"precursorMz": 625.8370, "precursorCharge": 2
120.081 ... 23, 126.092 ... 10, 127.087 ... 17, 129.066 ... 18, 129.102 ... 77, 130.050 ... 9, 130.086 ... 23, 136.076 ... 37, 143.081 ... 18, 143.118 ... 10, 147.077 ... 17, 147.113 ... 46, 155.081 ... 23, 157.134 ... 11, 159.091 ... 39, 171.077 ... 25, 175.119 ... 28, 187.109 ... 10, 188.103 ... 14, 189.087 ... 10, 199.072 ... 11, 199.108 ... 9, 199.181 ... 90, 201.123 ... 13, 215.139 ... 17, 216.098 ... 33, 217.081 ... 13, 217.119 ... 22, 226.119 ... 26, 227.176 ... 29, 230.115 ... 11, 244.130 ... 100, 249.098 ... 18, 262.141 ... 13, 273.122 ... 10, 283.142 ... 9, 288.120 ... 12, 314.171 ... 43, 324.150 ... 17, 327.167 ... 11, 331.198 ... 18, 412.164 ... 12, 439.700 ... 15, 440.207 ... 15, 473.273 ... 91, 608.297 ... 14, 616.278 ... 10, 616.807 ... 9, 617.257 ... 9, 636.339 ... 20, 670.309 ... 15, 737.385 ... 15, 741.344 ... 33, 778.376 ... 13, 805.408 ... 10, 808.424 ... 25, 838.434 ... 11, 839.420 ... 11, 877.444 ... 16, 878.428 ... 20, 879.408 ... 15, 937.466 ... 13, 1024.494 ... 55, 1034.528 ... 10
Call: ILSEATYPQTK
Match probability: 0.99
Alternatives: n/a
Mods: none; Formula: C56H91N13O19; Theoretical neutral mass: 1249.6554 Da; Precursor error: +3.2 ppm; Bonds covered: 7 of 10; Observed mass: 1249.659 Da; Order taken from the database: P8-T10
Assignments:
m/z 129.102: y_1-18
m/z 130.086: y_1-17
m/z 136.076: immonium Y
m/z 147.113: y_1
m/z 199.181: a_2
m/z 227.176: b_2
m/z 288.120: int. SEA
m/z 327.167: int. PQT
m/z 473.273: y_4
m/z 636.339: y_5
m/z 737.385: y_6
m/z 808.424: y_7
m/z 937.466: y_8
m/z 1024.494: y_9
Another precursor seems to contribute: NTGVVFANDPSK (2+, m/z 624.82): b_2 216.098, b_3 273.122, y_3 331.198, y_7 778.376, y_8 877.444

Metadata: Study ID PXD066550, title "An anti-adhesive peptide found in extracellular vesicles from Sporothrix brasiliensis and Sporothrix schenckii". Sampled organism(s): Sporothrix sp. Digested with trypsin. For these measurements the instrument was Orbitrap Exploris 480 and fragmentation was done by HCD.